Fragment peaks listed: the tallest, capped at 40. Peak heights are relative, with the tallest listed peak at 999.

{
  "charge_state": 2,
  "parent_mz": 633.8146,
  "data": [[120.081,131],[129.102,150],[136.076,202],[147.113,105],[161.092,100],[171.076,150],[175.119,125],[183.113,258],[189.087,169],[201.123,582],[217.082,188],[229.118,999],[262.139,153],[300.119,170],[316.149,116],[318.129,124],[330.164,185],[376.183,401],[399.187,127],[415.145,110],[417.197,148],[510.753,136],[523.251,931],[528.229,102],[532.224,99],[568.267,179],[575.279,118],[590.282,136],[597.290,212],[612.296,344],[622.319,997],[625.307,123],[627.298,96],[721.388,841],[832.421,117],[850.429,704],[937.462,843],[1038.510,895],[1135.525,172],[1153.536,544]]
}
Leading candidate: LDTSEVVFNS[Formyl]K (probable)
Mods: formylation on S10
Precursor mass error: +0.6 ppm
Intensity explained: 86%
Backbone bonds with an ion: 10 of 10
Order taken from the database: none
Identified fragments:
imm(F): 120.081
y1-H2O: 129.102
y1: 147.113
int TS-CO: 161.092
int TS-H2O: 171.076
int TS: 189.087
a2: 201.123
int DT: 217.082
b2: 229.118
y2: 262.139
int TSE-H2O: 300.119
int SEV: 316.149
int TSE: 318.129
b3: 330.164
y3: 376.183
b4-H2O: 399.187
b4: 417.197
y9-H2O(2+): 510.753
y4: 523.251
b5-H2O: 528.229
y10-H2O(2+): 568.267
y5: 622.319
b6-H2O: 627.298
y6: 721.388
y7-H2O: 832.421
y7: 850.429
y8: 937.462
y9: 1038.510
y10-H2O: 1135.525
y10: 1153.536

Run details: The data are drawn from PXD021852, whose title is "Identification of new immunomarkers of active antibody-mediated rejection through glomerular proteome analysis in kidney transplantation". The sample is from Homo sapiens. The sample: material: laser-microdissected glomeruli from FFPE kidney allograft biopsy. Cleaved with trypsin. Spectra from Orbitrap Fusion Lumos.